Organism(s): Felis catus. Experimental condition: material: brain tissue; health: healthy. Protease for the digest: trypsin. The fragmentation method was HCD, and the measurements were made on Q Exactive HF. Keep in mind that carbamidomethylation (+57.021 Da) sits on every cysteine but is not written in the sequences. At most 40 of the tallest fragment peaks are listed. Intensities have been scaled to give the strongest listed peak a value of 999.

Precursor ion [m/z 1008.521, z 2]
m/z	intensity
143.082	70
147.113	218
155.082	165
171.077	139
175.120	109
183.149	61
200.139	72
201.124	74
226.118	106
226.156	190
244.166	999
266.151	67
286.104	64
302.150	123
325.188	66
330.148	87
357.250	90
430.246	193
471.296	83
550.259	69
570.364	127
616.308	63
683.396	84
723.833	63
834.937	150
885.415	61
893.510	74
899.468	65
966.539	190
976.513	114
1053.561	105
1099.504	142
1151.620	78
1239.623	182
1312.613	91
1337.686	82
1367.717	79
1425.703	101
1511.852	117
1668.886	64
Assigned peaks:
y(1): 147.11
int PG: 155.08
b(2): 201.12
y(2)-H2O: 226.16
y(2): 244.17
int PGF: 302.15
int NLP: 325.19
b(3)-H2O: 330.15
y(3): 357.25
int PGFK: 430.25
y(4): 471.30
y(5): 570.36
int PGFKGE: 616.31
b(14)++: 723.83
y(16)++: 834.94
b(9)-CH4SO: 899.47
precursor-CH4SO++: 976.51
y(10): 1053.56
y(12): 1239.62
y(13): 1367.72
Ranked matches:
1. ISM[+15.9949]PGFKGEGPDVDVNLPK: confident
Elemental formula: C89H142N22O29S | Monoisotopic mass: 2015.0034 Da | Intensity explained: 64% | Cleavages seen: 10 of 18 | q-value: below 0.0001 | Source protein: AHNAK nucleoprotein (AHNAK, A0ABI8ARF9) | Measured neutral mass: 2015.027 Da